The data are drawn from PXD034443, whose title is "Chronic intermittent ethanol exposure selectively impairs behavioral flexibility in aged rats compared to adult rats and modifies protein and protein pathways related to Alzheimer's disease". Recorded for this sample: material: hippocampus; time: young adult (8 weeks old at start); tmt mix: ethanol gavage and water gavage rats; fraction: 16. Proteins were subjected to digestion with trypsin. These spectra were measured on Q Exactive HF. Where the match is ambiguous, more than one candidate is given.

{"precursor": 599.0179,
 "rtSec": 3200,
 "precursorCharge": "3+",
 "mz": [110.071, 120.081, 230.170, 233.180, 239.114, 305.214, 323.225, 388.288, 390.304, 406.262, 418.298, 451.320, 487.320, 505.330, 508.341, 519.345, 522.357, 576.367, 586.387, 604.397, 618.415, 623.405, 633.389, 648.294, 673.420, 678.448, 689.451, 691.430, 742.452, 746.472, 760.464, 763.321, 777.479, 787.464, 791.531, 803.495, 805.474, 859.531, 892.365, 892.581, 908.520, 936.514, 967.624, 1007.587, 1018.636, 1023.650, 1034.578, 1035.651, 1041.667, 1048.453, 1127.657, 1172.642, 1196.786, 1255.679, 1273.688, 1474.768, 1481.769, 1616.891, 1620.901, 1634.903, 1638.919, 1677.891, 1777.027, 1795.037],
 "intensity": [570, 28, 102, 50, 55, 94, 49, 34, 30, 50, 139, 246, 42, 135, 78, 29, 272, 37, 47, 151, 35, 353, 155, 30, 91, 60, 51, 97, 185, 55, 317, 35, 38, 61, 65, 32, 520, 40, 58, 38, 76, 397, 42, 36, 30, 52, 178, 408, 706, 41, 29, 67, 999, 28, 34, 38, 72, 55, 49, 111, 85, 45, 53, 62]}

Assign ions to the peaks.
H immonium 110.071, b(5) 805.474, b(6) 936.514, y(3) 623.405, y(4) 760.464, y(2) 522.357, y(1) 451.320, y(4)-18 742.452, b(3) 604.397, b(1) 418.298, b(2) 505.330, b(4) 691.430, whole tag 305.214, b(4)-18 673.420, a(6) 908.520, b(8) 1172.642, prec 1795.037, b(5)-18 787.464, HT internal 239.114, b(3)-18 586.387, b(2)-18 487.320, y(5) 859.531, a(5) 777.479, b(9) 1273.688, a(1) 390.304, b(9)-18 1255.679

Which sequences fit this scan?
[TMTpro]-LSVSNMVHTAK[TMTpro] - firm